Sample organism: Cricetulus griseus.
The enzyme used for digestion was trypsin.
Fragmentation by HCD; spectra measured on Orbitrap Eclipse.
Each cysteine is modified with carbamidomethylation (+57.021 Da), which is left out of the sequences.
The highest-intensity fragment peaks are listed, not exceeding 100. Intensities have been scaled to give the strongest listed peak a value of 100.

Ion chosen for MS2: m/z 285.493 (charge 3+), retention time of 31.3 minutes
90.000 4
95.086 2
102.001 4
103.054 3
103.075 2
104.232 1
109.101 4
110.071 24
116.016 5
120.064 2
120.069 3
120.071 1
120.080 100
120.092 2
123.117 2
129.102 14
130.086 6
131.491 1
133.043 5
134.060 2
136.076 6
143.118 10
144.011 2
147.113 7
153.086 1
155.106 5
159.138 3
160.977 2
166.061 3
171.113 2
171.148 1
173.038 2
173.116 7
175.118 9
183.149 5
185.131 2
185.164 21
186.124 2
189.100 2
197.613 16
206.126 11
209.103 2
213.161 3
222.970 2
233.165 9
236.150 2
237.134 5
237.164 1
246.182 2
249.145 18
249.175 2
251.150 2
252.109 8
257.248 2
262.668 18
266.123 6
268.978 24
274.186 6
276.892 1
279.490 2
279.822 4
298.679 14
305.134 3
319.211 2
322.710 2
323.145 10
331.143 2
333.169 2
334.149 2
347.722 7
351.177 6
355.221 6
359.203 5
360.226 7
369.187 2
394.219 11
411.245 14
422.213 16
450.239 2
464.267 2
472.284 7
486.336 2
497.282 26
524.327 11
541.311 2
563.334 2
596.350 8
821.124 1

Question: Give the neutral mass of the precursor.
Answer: A neutral mass of 853.457 Da follows from (m/z − 1.00728) × 3.

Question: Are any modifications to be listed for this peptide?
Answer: No, there is none to report.

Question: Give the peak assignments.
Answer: 175.118 y1; 274.186 y2; 411.245 y3; 206.126 y3(2+); 524.327 y4; 262.668 y4(2+); 319.211 y5(2+); 347.722 y6(2+); 331.143 b3; 394.219 y3-17; 197.613 y3-17(2+); 133.043 a1; 279.490 precursor-18(3+); 110.071 immonium H

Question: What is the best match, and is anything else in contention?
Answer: CGIIHVR, very strong, 99%

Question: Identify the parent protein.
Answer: Serrate RNA effector molecule homolog (SRRT, Q60436), residues 70 to 76; number of other genes with the same peptide: 1.

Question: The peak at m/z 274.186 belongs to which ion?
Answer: At m/z 274.186 the ion is y2, which denotes the last 2 residues (VR), charge 1+.

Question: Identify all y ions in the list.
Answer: y1, y2, y3, y4, y5 and y6.

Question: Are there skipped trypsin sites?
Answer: No site was missed.